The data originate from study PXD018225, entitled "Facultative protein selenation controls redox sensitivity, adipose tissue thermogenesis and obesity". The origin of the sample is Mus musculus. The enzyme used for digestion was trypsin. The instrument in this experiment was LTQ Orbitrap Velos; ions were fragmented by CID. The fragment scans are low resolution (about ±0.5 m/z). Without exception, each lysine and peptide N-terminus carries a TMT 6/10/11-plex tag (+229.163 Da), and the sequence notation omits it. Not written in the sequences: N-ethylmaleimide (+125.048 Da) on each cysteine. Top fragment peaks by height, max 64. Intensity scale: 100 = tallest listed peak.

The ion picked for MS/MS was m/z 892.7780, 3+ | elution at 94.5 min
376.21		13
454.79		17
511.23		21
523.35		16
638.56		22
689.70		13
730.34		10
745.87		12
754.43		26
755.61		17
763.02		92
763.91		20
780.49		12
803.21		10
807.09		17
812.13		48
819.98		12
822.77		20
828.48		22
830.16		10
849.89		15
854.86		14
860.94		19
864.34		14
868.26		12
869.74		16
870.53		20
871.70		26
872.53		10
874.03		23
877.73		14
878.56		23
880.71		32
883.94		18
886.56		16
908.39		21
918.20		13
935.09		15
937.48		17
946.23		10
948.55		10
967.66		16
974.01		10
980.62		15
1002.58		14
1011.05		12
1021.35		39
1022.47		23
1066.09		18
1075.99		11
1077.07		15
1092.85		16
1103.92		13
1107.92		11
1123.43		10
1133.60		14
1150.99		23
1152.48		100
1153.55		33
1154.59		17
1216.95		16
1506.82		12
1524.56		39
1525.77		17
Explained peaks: 376.21 (y1), 523.35 (y2), 886.56 (y5), 1524.56 (y10), 763.02 (y10^2), 828.48 (y11^2), 908.39 (b6), 1021.35 (b7), 1152.48 (b8), 946.23 (b14^2), 1150.99 (b17^2), 937.48 (b14-H2O^2), 1011.05 (b15-H2O^2), 1022.47 (b7 iso1), 1153.55 (b8 iso1)
Proposed peptides: {"SAYENNLMPYTNYTFDFK": 0.90}
Modifications: only the fixed ones; Theoretical neutral mass: 2675.2983 Da; Intensity explained: 37%; Organism: Mus musculus